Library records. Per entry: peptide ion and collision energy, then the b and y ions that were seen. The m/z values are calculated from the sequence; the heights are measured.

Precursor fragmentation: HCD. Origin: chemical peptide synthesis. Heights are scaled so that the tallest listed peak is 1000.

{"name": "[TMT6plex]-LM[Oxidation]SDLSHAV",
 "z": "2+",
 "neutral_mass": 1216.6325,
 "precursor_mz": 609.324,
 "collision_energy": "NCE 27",
 "peakList": [[550.784, 1000, "b8²⁺"], [515.265, 790, "b7²⁺"], [577.322, 770, "b3"], [892.465, 310, "b6"], [326.182, 130, "y3"], [692.349, 120, "b4"], [526.298, 90, "y5"], [805.433, 70, "b5"], [413.214, 40, "y4"], [189.123, 20, "y2"], [343.254, 20, "b1"]]}

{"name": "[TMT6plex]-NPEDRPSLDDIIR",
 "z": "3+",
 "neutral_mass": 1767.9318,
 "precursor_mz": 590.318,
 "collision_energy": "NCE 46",
 "peakList": [[344.213, 1000, "b1"], [175.119, 990, "y1"], [685.335, 640, "b4"], [401.287, 630, "y3"], [684.833, 430, "b10²⁺"], [516.314, 360, "y4"], [928.510, 330, "y8"], [570.308, 250, "b3"], [627.320, 190, "b9²⁺"], [831.457, 190, "y7"], [631.341, 120, "y5"], [288.203, 110, "y2"], [421.222, 100, "b5²⁺"], [542.809, 90, "y9²⁺"], [744.425, 90, "y6"], [441.266, 60, "b2"], [600.323, 40, "y10²⁺"], [713.370, 30, "y12²⁺"], [464.759, 20, "y8²⁺"], [569.806, 20, "b8²⁺"], [841.437, 20, "b5"], [1368.659, 20, "b10"], [741.375, 10, "b11²⁺"]]}

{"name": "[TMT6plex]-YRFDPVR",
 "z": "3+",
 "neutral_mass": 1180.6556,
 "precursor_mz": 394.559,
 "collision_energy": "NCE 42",
 "peakList": [[371.240, 1000, "y3"], [175.119, 930, "y1"], [406.219, 430, "b4²⁺"], [275.171, 360, "b2²⁺"], [393.234, 190, "b1"], [274.187, 120, "y2"], [348.705, 50, "b3²⁺"], [395.222, 40, "y6²⁺"], [454.745, 40, "b5²⁺"], [633.336, 40, "y5"], [186.124, 30, "y3²⁺"], [486.267, 20, "y4"], [696.403, 20, "b3"]]}

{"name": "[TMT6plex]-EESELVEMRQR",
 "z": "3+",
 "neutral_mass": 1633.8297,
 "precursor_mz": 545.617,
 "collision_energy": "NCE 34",
 "peakList": [[295.663, 1000, "y4²⁺"], [704.330, 879, "b4"], [466.261, 542, "y7²⁺"], [817.414, 470, "b5"], [175.119, 301, "y1"], [574.298, 289, "y9²⁺"], [730.866, 229, "b10²⁺"], [666.837, 205, "b9²⁺"], [575.287, 193, "b3"], [638.819, 181, "y10²⁺"], [488.255, 169, "b2"], [818.430, 169, "y6"], [303.178, 133, "y2"], [1045.525, 133, "b7"], [916.482, 108, "b6"], [590.319, 96, "y4"], [359.213, 84, "b1"], [719.362, 84, "y5"], [409.719, 72, "y6²⁺"], [360.185, 36, "y5²⁺"], [459.279, 24, "y3"], [530.782, 24, "y8²⁺"]]}

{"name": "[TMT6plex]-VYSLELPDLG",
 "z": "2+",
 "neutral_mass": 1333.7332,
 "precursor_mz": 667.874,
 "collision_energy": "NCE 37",
 "peakList": [[821.461, 1000, "b5"], [934.545, 270, "b6"], [692.418, 230, "b4"], [579.334, 170, "b3"], [401.203, 120, "y4"], [1146.624, 100, "b8"], [329.239, 90, "b1"], [492.302, 70, "b2"], [189.123, 50, "y2"], [304.150, 10, "y3"]]}

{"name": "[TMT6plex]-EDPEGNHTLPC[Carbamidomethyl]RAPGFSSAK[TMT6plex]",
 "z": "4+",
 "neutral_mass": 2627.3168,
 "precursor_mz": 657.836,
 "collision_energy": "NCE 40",
 "peakList": [[474.240, 1000, "b2"], [703.874, 740, "y11²⁺"], [871.399, 480, "b6"], [760.416, 330, "y12²⁺"], [810.940, 330, "y13²⁺"], [922.520, 230, "y7"], [376.276, 170, "y1"], [621.377, 160, "y4"], [757.357, 160, "b5"], [700.335, 150, "b4"], [534.345, 140, "y3"], [447.313, 130, "y2"], [359.213, 110, "b1"], [504.733, 100, "b7²⁺"], [993.557, 90, "y8"], [555.257, 70, "b8²⁺"], [571.292, 70, "b3"], [825.467, 70, "y6"], [655.348, 40, "y10²⁺"], [768.445, 40, "y5"], [575.333, 30, "y9²⁺"], [879.470, 30, "y14²⁺"], [461.763, 20, "y7²⁺"], [1222.590, 20, "b9"], [611.799, 10, "b9²⁺"], [818.391, 10, "b12²⁺"], [965.002, 10, "y16²⁺"], [1008.458, 10, "b7"], [1406.741, 10, "y11"]]}

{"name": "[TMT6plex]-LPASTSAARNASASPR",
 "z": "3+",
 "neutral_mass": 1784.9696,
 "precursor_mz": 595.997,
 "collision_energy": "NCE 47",
 "peakList": [[343.254, 1000, "b1"], [722.369, 480, "y15²⁺"], [175.119, 440, "y1"], [702.353, 330, "y7"], [511.344, 300, "b3"], [272.172, 280, "y2"], [517.273, 190, "y5"], [588.310, 170, "y6"], [598.376, 150, "b4"], [430.241, 120, "y4"], [359.204, 100, "y3"], [786.456, 90, "b6"], [673.842, 80, "y14²⁺"], [638.324, 70, "y13²⁺"], [678.875, 70, "b12²⁺"], [542.819, 60, "b9²⁺"], [857.493, 50, "b7"], [544.284, 40, "y11²⁺"], [440.307, 30, "b2"], [500.768, 30, "y10²⁺"], [599.841, 30, "b10²⁺"], [928.530, 30, "b8"], [429.731, 20, "y8²⁺"], [635.359, 20, "b11²⁺"]]}

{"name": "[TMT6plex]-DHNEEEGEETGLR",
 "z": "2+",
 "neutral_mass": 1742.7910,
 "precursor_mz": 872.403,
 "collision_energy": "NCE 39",
 "peakList": [[345.197, 1000, "b1"], [1399.608, 600, "y12"], [175.119, 580, "y1"], [761.379, 550, "y7"], [446.272, 500, "y4"], [482.256, 410, "b2"], [575.315, 310, "y5"], [854.384, 300, "b5"], [596.299, 290, "b3"], [725.342, 280, "b4"], [890.421, 280, "y8"], [1262.550, 280, "y11"], [585.249, 260, "b8²⁺"], [1019.464, 230, "y9"], [520.728, 220, "b7²⁺"], [983.427, 220, "b6"], [649.770, 190, "b9²⁺"], [1169.491, 180, "b8"], [1148.507, 170, "y10"], [1040.448, 130, "b7"], [492.217, 110, "b6²⁺"], [700.294, 110, "b10²⁺"], [1298.533, 110, "b9"], [1569.687, 110, "b12"]]}

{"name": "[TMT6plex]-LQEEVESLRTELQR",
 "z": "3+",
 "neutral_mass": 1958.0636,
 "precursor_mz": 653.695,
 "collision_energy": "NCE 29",
 "peakList": [[892.983, 1000, "b13²⁺"], [501.788, 870, "y8²⁺"], [615.844, 780, "y10²⁺"], [772.412, 610, "b11²⁺"], [729.398, 460, "b4"], [175.119, 420, "y1"], [957.509, 420, "b6"], [828.954, 390, "b12²⁺"], [808.916, 340, "y13²⁺"], [646.352, 260, "y5"], [680.365, 260, "y11²⁺"], [416.262, 240, "y3"], [657.367, 230, "b9²⁺"], [828.466, 220, "b5"], [600.355, 190, "b3"], [343.254, 170, "b1"], [744.886, 130, "y12²⁺"], [471.313, 80, "b2"], [545.304, 70, "y4"], [303.178, 30, "y2"], [1044.541, 30, "b7"]]}

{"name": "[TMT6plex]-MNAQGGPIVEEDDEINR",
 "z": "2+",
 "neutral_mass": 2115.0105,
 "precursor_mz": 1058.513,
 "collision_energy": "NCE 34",
 "peakList": [[531.289, 1000, "y4"], [646.315, 890, "y5"], [674.349, 700, "b4"], [475.254, 600, "b2"], [361.211, 490, "b1"], [546.291, 460, "b3"], [788.392, 460, "b6"], [998.529, 360, "b8"], [1442.676, 360, "y13"], [175.119, 350, "y1"], [731.371, 330, "b5"], [402.246, 270, "y3"], [1097.598, 260, "b9"], [890.385, 230, "y7"], [761.342, 220, "y6"], [1019.428, 220, "y8"], [1328.633, 200, "y11"], [1118.496, 180, "y9"], [1226.640, 170, "b10"], [1385.654, 170, "y12"], [1470.710, 150, "b12"], [1585.737, 140, "b13"], [289.162, 120, "y2"], [1355.683, 100, "b11"], [1755.814, 80, "y16"], [1641.771, 70, "y15"], [1570.734, 60, "y14"], [885.445, 40, "b7"], [1714.779, 40, "b14"], [1231.580, 30, "y10"]]}

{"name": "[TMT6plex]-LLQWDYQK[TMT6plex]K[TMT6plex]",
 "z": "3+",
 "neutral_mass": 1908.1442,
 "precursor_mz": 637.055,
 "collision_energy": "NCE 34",
 "peakList": [[512.831, 1000, "y4²⁺"], [885.503, 330, "b5"], [376.276, 280, "y1"], [783.956, 260, "y8²⁺"], [343.254, 240, "b1"], [727.414, 170, "y7²⁺"], [456.338, 160, "b2"], [584.397, 160, "b3"], [663.385, 160, "y6²⁺"], [570.345, 80, "y5²⁺"], [431.300, 50, "y3²⁺"], [767.445, 50, "b8²⁺"], [367.270, 40, "y2²⁺"], [733.534, 40, "y2"], [770.476, 30, "b4"], [861.592, 20, "y3"], [1024.656, 20, "y4"], [1139.682, 20, "y5"]]}

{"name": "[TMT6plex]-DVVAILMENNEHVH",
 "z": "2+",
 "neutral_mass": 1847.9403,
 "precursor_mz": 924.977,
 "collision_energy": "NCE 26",
 "peakList": [[847.443, 1000, "b13²⁺"], [797.908, 820, "b12²⁺"], [156.077, 150, "y1"], [727.455, 130, "b5"], [840.539, 120, "b6"], [392.204, 110, "y3"], [1457.751, 100, "b11"], [255.145, 90, "y2"], [614.371, 90, "b4"], [1122.500, 80, "y9"], [543.334, 70, "b3"], [345.197, 60, "b1"], [444.266, 60, "b2"], [971.580, 60, "b7"], [1009.416, 60, "y8"], [1306.621, 60, "y11"], [749.333, 50, "y6"], [878.375, 50, "y7"], [1100.622, 40, "b8"], [521.247, 30, "y4"], [1235.584, 30, "y10"], [1693.878, 30, "b13"], [635.290, 20, "y5"], [1328.708, 20, "b10"]]}

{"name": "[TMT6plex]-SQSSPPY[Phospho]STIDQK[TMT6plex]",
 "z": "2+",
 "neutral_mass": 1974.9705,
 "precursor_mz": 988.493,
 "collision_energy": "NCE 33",
 "peakList": [[619.325, 1000, "b4"], [504.334, 730, "y2"], [1357.660, 570, "y9"], [532.293, 250, "b3"], [376.276, 240, "y1"], [445.261, 210, "b2"], [1472.651, 210, "b11"], [317.202, 150, "b1"], [679.334, 150, "y9²⁺"], [1444.692, 120, "y10"], [1260.607, 70, "y8"], [732.445, 50, "y4"], [833.493, 50, "y5"], [920.525, 50, "y6"]]}